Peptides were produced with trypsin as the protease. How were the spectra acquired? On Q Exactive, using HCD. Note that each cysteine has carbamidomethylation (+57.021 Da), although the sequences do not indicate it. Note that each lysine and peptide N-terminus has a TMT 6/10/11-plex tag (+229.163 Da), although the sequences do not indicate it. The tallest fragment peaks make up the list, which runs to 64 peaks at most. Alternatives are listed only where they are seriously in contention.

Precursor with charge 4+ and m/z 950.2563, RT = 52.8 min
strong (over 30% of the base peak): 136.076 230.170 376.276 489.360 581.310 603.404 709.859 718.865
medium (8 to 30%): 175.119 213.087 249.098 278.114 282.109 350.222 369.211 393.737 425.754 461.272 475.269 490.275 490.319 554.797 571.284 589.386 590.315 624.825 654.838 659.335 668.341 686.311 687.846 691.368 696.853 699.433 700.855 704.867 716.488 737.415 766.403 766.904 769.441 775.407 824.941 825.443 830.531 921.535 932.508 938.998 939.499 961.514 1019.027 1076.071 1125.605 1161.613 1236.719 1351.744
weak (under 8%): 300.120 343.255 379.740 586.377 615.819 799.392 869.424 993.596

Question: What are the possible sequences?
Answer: IRAESYPDSSTLVIDVAERDDSGVYNINLK
Probability: 0.99

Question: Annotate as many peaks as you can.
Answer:
ion	m/z
imm. Y	136.08
int. PD	213.09
whole tag	230.17
int. YN	278.11
int. PDS-H2O	282.11
int. PDS	300.12
b1	343.26
b4^2	350.22
y1	376.28
b5^2	393.74
b6^2	475.27
y2	489.36
b8^2	581.31
y3-NH3	586.38
y3	603.40
b9-H2O^2	615.82
b9^2	624.83
b10-H2O^2	659.34
b10^2	668.34
b4	699.43
b11-H2O^2	709.86
y4	716.49
b11^2	718.87
b12-H2O^2	766.40
b12-H2O^2+i	766.90
b5-NH3	769.44
b12^2	775.41
b13^2	824.94
b13^2+i	825.44
y5	830.53
b6-NH3	932.51
b15^2	939.00
b15^2+i	939.50
y15^2	961.51
y6	993.60
y16^2	1019.03
b8	1161.61
y9	1236.72
y10	1351.74

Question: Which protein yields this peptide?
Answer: Myosin-binding protein C, slow-type (Mybpc1, A0A571BEN1), residues 560 to 589.

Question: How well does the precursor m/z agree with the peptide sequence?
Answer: Since the calculated m/z is 950.2545, the error works out to +1.9 ppm.

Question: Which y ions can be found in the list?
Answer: y1, y2, y3, y4, y5, y6, y9, y10, y15 and y16.

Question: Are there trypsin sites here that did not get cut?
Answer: 2, C-terminal to R2 and R19.